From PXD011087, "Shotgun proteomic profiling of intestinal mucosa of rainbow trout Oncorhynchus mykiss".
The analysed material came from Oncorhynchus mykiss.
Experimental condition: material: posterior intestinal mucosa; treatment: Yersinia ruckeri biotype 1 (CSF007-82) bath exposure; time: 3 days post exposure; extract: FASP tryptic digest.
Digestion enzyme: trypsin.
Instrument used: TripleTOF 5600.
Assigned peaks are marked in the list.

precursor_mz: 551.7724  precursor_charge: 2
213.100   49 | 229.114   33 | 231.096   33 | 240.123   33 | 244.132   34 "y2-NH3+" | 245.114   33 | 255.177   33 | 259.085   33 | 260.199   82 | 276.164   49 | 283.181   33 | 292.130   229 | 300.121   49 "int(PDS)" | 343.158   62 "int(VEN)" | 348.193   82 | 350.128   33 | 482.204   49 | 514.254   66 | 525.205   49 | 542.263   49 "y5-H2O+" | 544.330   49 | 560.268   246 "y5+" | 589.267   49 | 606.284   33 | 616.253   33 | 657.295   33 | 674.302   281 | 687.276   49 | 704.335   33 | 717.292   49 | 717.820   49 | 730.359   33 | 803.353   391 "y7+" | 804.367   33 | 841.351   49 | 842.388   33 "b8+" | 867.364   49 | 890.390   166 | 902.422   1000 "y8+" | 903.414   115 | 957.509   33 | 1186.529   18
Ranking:
1. TVVENPDSNK (99%)
Formula: C45H75N13O19; Precursor error: +0.0 ppm; Intensity explained: 47%; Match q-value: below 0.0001; Measured neutral mass: 1101.530 Da; Order not fixed by the main ion series: T1-V2, E4-N5, P6-S8, N9-K10